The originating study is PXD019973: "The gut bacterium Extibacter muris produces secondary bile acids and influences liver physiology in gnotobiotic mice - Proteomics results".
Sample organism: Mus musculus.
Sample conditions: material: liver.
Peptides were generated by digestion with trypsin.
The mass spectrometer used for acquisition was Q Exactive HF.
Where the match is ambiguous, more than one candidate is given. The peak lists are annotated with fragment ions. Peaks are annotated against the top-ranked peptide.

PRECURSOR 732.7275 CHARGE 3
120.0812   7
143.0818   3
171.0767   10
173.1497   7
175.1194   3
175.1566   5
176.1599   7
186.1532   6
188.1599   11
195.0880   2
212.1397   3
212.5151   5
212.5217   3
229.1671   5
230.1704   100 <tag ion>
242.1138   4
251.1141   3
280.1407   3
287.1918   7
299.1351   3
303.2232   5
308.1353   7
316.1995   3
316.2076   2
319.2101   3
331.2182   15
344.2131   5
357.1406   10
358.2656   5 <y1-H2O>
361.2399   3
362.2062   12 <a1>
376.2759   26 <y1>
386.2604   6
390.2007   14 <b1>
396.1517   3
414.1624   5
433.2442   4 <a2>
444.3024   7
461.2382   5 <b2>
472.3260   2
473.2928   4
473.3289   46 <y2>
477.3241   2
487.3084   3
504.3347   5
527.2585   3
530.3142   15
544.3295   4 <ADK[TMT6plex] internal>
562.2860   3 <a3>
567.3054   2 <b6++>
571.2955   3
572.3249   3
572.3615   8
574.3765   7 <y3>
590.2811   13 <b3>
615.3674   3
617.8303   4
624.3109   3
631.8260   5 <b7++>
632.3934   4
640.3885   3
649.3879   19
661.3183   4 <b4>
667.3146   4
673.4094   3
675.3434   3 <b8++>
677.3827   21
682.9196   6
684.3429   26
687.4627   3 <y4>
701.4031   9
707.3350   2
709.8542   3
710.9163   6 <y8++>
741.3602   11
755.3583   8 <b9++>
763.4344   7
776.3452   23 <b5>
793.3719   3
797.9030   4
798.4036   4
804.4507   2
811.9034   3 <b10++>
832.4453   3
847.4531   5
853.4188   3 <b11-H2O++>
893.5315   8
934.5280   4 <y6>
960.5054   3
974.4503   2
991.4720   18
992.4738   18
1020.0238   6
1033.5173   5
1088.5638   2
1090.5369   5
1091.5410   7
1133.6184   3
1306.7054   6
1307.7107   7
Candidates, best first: {"[TMT6plex]-C[Carbamidomethyl]AEADK[TMT6plex]ESC[Carbamidomethyl]LTPK[TMT6plex]": "confident, 99%"}
Modifications: a TMT 6/10/11-plex tag on the N-terminus, carbamidomethylation on C1, a TMT 6/10/11-plex tag on K6, carbamidomethylation on C9 and a TMT 6/10/11-plex tag on K13
Calculated monoisotopic mass: 2195.1535 Da
Mass error: +3.3 ppm
Measured neutral mass: 2195.161 Da